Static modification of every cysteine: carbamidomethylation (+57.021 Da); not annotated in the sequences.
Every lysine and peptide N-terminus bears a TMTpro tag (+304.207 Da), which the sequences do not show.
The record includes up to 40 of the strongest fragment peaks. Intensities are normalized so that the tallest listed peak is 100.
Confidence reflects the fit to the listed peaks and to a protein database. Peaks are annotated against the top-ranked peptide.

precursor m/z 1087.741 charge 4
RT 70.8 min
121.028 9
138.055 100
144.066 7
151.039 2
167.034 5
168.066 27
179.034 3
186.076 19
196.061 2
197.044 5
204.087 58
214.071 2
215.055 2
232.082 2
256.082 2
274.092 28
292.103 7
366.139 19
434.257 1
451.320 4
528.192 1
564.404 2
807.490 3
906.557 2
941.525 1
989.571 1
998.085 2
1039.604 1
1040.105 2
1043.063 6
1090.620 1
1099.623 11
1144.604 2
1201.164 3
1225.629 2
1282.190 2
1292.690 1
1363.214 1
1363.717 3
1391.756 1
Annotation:
| m/z | ion |
|---|---|
| 451.32 | y1 |
| 564.40 | y2 |
| 807.49 | y4 |
| 906.56 | y5 |
| 434.26 | b1 |
| 138.06 | ox HexNAc fragment |
| 144.07 | ox HexNAc fragment |
| 168.07 | ox HexNAc-2H2O |
| 186.08 | ox HexNAc-H2O |
| 204.09 | ox HexNAc |
| 366.14 | ox HexHexNAc |
| 528.19 | ox Hex2HexNAc |
| 998.09 | Y0++ |
| 1099.62 | Y1++ |
| 1201.16 | Y2++ |
| 1282.19 | Y3++ |
| 1363.21 | Y4++ |
| 1363.72 | Y4++ isotope |
Call: EVNDTLLVNELK plus an N-glycan near 2351 Da; its composition is open, taking the precursor as the M+2 isotope peak
Match probability: 90%

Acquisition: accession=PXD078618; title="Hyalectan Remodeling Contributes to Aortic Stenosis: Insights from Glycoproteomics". The material is from Homo sapiens. Recorded for this sample: material: aortic valve leaflet; extract: guanidine HCl extract, glycopeptide enriched (HILIC-Z); multiplexed groups: control valve, noncalcified and calcified regions of diseased valve, pooled reference. Digest: trypsin. Mass spectrometer: Orbitrap Ascend. Fragmentation method: HCD.